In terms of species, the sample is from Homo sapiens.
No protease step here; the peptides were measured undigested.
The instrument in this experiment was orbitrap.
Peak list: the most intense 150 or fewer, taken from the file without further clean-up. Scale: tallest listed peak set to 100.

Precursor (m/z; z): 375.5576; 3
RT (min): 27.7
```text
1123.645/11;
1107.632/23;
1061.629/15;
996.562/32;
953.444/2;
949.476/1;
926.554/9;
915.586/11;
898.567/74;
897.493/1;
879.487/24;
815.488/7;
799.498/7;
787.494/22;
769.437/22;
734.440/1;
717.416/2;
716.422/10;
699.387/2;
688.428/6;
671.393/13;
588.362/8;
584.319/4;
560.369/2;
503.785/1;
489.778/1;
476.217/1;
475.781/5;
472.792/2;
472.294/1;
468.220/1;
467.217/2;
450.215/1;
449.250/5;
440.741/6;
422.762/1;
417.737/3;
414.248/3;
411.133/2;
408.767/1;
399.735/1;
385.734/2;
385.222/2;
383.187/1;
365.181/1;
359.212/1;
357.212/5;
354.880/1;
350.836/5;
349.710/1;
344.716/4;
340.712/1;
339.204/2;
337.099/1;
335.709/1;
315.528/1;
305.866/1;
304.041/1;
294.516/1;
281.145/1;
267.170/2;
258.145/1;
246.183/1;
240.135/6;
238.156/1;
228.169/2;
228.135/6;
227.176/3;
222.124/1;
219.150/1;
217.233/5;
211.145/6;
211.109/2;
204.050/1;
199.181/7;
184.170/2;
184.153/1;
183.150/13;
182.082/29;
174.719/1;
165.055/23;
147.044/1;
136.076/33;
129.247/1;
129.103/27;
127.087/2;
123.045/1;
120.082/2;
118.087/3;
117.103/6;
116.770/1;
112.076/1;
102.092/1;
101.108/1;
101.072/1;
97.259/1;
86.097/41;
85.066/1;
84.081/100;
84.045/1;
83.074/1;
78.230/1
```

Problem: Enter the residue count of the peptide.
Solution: Length: 9 residues.

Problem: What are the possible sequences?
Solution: KVQGKRFVY (confident)

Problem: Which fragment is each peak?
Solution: 84.081: immonium K-NH3 | 136.076: immonium Y | 996.562: y8 | 182.082: y1 | 769.437: y6 | 926.554: b8-NH3 | 211.145: b2-NH3 | 440.741: y7-NH3^2+ | 449.250: y7^2+ | 584.319: y4 | 414.248: b7-NH3^2+ | 339.204: b3-NH3 | 385.222: y6^2+ | 228.169: b2 | 120.082: immonium F | 897.493: y7 | 340.712: b6-NH3^2+ | 472.294: b8^2+ | 281.145: y2 | 422.762: b7^2+ | 84.045: immonium Q-NH3 | 101.072: immonium Q | 101.108: a1

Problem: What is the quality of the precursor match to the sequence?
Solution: Calculation gives m/z 375.5573, hence an error of +0.7 ppm.

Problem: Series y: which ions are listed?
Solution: y1, y2, y4, y6, y7 and y8.

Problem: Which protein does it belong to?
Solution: GA-binding protein alpha chain (GABPA, Q06546), residues 389 to 397.